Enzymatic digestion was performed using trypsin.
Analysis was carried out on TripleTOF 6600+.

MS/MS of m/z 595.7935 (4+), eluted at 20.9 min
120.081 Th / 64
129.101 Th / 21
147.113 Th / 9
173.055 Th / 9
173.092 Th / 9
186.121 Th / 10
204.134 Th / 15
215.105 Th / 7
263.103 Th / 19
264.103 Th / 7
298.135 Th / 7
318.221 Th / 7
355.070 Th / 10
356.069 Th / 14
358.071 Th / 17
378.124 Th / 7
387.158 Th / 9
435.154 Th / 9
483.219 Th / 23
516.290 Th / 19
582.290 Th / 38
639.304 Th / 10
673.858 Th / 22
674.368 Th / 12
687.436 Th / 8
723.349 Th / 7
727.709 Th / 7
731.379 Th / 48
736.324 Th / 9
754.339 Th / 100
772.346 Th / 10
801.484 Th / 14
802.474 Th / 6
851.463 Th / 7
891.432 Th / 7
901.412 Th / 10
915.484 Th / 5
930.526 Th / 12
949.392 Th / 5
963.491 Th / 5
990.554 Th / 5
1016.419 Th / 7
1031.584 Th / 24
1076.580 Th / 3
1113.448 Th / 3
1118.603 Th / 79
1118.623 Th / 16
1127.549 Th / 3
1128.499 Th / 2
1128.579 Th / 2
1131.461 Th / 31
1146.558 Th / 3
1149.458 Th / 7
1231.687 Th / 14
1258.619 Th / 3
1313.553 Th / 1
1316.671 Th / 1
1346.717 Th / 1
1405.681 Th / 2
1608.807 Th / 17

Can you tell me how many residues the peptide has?
Residue count: 22.

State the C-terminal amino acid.
Lysine, i.e. K.

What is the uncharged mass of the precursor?
(m/z − 1.00728) × 4 = 2379.145 Da.

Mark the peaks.
147.11 -> y1, 204.13 -> y2, 687.44 -> y6, 801.48 -> y7, 930.53 -> y8, 1031.58 -> y9, 516.29 -> y9(2+), 1118.60 -> y10, 1231.69 -> y11, 1346.72 -> y12, 673.86 -> y12(2+), 731.38 -> y13(2+), 1608.81 -> y14, 772.35 -> b8, 1149.46 -> b11, 129.10 -> y1-H2O, 483.22 -> b5-H2O, 582.29 -> b6-H2O, 639.30 -> b7-H2O, 754.34 -> b8-H2O, 901.41 -> b9-H2O, 1131.46 -> b11-H2O, 173.09 -> a2, 173.06 -> int GD, 215.11 -> int DV, 263.10 -> int DF, 435.15 -> int GDFD, 120.08 -> Imm-F

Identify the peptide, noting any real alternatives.
EAGKDVGDFDDLSTENEKLLGK
Probability: 99%

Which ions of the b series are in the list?
b8 and b11.

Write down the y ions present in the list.
y1, y2, y6, y7, y8, y9, y10, y11, y12, y13 and y14.

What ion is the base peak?
m/z 754.339 is b8-H2O: the first 8 residues (EAGKDVGD), charge 1+ after loss of water.

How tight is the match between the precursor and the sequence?
Expected m/z 595.7933; deviation +0.3 ppm.